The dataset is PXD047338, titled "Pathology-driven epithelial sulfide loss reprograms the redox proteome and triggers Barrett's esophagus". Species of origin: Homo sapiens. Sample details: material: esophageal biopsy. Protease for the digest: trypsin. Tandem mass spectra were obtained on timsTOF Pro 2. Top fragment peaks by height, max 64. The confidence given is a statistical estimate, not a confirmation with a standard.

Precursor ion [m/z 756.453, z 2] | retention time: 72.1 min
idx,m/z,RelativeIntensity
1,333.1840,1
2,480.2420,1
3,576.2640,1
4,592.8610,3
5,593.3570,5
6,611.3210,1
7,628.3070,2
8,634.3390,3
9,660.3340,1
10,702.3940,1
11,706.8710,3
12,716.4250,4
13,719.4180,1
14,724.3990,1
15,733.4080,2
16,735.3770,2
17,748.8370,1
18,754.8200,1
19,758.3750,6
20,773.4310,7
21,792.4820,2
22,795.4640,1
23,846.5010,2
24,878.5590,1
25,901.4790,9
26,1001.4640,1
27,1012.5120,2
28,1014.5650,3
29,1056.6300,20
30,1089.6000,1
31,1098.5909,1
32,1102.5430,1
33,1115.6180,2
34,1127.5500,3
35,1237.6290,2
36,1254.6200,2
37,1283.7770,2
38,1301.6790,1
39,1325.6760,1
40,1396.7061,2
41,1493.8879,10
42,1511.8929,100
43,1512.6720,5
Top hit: EVVKPLLVSTLGEK
Conf.: fairly confident
Matched intensity: 59% | Backbone bonds with an ion: 6 of 13 | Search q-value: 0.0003 | Protein: Methyl-CpG-binding protein 2 (MECP2, P51608) | Protein's organism: Homo sapiens
Fragment ions: 634.3390 is y_6, 733.4080 is y_7, 846.5010 is y_8, 1056.6300 is y_10, 592.8610 is y_11++, 1283.7770 is y_12, 878.5590 is b_8, 1511.8929 is p